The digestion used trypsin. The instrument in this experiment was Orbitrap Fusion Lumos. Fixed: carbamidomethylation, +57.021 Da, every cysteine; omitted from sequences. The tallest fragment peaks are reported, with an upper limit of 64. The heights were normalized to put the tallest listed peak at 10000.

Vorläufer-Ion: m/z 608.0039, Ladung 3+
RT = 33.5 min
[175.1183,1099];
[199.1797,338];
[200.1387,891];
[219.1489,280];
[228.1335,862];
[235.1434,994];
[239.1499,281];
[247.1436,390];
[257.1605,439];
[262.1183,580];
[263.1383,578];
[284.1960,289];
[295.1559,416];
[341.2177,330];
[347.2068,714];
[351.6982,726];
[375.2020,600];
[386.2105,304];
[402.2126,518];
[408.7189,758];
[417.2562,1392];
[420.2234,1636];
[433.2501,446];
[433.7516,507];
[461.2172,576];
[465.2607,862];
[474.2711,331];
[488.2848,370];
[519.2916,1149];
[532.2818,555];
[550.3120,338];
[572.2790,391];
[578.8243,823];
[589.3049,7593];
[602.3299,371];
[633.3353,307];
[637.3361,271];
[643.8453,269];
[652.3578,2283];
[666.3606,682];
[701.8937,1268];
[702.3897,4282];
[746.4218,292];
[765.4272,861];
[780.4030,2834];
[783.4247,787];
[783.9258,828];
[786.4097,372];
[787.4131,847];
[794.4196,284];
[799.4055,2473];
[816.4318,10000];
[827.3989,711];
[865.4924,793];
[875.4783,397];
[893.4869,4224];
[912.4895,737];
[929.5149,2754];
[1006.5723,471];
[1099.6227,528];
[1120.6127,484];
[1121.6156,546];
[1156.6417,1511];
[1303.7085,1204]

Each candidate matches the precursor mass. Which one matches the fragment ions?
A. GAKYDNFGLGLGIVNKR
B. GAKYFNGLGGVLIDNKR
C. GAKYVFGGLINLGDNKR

Best fit: C
b and y ion matches: 6 for A, 7 for B and 27 for C.

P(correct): 0.99
Ion assignments: 175.1183 [y1], 200.1387 [internal-AK], 219.1489 [internal-VF-CO], 228.1335 [internal-IN], 235.1434 [internal-YV-CO], 239.1499 [b3-H2O], 247.1436 [internal-VF], 257.1605 [b3], 262.1183 [internal-FGG], 263.1383 [internal-YV], 284.1960 [internal-GLI], 295.1559 [y5^2], 341.2177 [internal-LIN], 351.6982 [y6^2], 375.2020 [internal-FGGL], 402.2126 [b4-H2O], 408.7189 [y7^2], 417.2562 [y3], 420.2234 [b4], 465.2607 [y8^2], 519.2916 [b5], 532.2818 [y4], 550.3120 [y10^2], 572.2790 [y5-NH3], 578.8243 [y11^2], 589.3049 [y5], 602.3299 [precursor-NH3^3], 643.8453 [y12-NH3^2], 652.3578 [y12^2], 666.3606 [b6], 701.8937 [y13^2], 702.3897 [y6], 780.4030 [b8], 783.4247 [y14^2], 783.9258 [y14^2 iso1], 799.4055 [y7-NH3], 816.4318 [y7], 865.4924 [a9], 875.4783 [b9-H2O], 893.4869 [b9], 912.4895 [y8-NH3], 929.5149 [y8], 1006.5723 [b10], 1099.6227 [y10], 1120.6127 [b11], 1121.6156 [b11 iso1], 1156.6417 [y11], 1303.7085 [y12]